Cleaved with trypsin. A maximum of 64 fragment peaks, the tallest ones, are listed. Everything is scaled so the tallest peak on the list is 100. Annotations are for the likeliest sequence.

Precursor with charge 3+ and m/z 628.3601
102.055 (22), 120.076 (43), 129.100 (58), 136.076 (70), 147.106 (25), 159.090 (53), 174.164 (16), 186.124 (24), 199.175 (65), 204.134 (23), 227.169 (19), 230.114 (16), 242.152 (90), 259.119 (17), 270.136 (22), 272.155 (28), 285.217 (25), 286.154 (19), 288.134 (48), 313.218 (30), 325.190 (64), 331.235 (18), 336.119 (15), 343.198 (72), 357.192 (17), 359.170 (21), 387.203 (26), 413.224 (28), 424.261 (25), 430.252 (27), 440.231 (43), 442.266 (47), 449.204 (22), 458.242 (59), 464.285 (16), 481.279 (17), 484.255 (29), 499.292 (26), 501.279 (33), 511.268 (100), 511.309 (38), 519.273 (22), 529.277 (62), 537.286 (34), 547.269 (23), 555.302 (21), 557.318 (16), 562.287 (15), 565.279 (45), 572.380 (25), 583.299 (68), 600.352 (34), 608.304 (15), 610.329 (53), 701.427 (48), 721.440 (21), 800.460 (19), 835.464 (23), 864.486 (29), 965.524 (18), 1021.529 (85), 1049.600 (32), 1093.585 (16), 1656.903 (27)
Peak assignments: 204.134: y2 +GK; 464.285: y4 +FL; 835.464: y8; 1049.600: y10 +TI; 1656.903: y15; 186.124: y2-H2O; 102.055: immonium E
Top candidate: IIELDHLTITGNVFLGK
Match confidence: 90%
Competing matches: none
Elemental formula: C87H143N21O25; Monoisotopic mass: 1882.0564 Da; Precursor mass error: +1.1 ppm; Observed mass: 1882.058 Da